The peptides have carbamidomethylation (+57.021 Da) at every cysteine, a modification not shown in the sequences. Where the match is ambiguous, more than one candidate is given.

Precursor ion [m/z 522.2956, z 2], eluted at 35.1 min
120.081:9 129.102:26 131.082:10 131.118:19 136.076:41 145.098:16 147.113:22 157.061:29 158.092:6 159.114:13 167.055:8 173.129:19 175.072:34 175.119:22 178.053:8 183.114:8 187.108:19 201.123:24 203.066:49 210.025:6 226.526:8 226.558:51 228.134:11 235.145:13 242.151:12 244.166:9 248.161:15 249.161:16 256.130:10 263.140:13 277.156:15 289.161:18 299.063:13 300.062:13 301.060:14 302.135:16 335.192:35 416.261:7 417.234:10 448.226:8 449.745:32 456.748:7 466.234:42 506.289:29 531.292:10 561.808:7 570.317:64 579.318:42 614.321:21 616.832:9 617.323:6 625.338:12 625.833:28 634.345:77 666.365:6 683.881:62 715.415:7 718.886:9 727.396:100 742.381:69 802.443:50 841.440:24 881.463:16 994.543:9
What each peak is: {"y1 +R": 175.119, "y3 +LQ": 416.261, "y4 +D": 531.292, "y6 +AL": 715.415, "y7 +S": 802.443, "b2 +LQ": 242.151, "y1-NH3": 158.092, "y8-H2O²⁺": 456.748}
Peptide: LQSALDLQR
Certainty: tentative, 45%
Alternative assignments: LQSAIDLQR (tentative, 45%)
Leucine and isoleucine cannot be told apart here.
Further peaks fit a co-eluting peptide: SDVYIMSTK, 2+, precursor 522.26. Ions: y1 147.113, b2 203.066, y2 248.161, b3 302.135, y3 335.192, y4 466.234, y5 579.318, y6 742.381

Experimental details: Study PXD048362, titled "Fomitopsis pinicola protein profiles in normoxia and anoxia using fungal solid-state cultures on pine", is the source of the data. The biological source of the sample is Fomitopsis pinicola. Proteolysis: trypsin. Run on Orbitrap Exploris 480.